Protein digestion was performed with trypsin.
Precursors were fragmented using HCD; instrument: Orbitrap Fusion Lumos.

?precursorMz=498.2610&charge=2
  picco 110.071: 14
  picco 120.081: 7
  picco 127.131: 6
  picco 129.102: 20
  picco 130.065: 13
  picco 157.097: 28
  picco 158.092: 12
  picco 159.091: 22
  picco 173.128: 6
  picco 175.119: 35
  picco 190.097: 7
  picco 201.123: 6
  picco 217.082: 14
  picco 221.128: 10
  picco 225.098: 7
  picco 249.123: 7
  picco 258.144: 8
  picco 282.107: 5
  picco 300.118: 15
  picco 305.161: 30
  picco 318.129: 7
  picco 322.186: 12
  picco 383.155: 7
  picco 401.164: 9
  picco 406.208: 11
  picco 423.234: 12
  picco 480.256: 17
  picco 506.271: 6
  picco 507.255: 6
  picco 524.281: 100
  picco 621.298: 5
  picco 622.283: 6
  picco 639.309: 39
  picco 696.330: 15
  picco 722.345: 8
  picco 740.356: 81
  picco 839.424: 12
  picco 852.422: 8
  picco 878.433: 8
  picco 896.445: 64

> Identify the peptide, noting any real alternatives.
VGVTDTTFR, confident

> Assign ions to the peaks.
175.119  y1
322.186  y2
423.234  y3
524.281  y4
639.309  y5
740.356  y6
839.424  y7
896.445  y8
157.097  b2
158.092  y1-NH3
305.161  y2-NH3
406.208  y3-NH3
506.271  y4-H2O
507.255  y4-NH3
621.298  y5-H2O
622.283  y5-NH3
722.345  y6-H2O
878.433  y8-H2O
129.102  a2
173.128  VT-CO internal
201.123  VT internal
217.082  TD internal
221.128  TF-CO internal
249.123  TF internal
258.144  GVT internal
300.118  TDT-H2O internal
318.129  TDT internal
120.081  Imm-F

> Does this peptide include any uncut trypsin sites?
It has none.